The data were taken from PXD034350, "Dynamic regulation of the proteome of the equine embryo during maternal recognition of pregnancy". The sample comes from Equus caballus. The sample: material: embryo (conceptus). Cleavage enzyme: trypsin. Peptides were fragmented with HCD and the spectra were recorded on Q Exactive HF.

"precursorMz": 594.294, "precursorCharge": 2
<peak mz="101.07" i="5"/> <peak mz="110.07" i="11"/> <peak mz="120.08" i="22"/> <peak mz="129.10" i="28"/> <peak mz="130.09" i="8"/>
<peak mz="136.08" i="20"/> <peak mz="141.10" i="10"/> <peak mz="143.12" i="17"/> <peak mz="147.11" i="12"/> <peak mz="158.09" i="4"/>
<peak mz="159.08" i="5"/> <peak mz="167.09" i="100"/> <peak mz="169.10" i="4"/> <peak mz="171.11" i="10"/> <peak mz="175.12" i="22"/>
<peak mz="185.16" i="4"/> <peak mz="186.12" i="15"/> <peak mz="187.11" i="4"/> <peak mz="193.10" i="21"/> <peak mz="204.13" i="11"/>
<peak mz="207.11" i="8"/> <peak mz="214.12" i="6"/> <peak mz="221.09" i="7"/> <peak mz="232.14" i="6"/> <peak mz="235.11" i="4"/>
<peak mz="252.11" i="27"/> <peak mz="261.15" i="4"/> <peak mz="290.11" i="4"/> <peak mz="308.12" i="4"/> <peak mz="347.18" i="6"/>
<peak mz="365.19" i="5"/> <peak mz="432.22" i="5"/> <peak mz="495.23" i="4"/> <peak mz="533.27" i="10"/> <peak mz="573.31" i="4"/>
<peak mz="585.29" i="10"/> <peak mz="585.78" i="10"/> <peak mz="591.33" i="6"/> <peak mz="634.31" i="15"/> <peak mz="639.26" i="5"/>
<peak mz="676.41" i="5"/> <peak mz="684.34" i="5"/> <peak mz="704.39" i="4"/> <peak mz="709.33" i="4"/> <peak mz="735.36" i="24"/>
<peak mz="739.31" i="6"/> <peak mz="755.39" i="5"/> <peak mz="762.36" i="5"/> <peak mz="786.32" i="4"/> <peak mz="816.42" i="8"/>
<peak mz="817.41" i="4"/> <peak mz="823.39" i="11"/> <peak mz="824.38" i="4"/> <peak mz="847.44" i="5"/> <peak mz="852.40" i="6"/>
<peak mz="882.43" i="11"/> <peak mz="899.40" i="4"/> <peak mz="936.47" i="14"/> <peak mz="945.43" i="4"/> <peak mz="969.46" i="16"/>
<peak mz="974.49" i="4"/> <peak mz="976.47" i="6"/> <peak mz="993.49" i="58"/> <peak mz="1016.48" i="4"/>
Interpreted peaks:
- y1 +R, 175.12
- y6, 823.39
- y7 +I, 936.47
- y8 +G, 993.49
- b2 +H[Carbamidomethyl]G, 252.11
- b3 +I, 365.19
- b5 +NC[Carbamidomethyl], 639.26
- y1-NH3, 158.09
- y8-NH3, 976.47
- b3-H2O, 347.18
- a1, 167.09
- parent-H2O²⁺, 585.29
- parent-NH3²⁺, 585.78
- int. GI-CO, 143.12
- int. GI, 171.11
- imm(H), 110.07
- imm(F), 120.08
Best hit: H[Carbamidomethyl]GINC[Carbamidomethyl]FINR
Match confidence: 75%
Close rivals: [Carbamidomethyl]-HGINC[Carbamidomethyl]FINR (15%)
Measured neutral mass: 1186.573 Da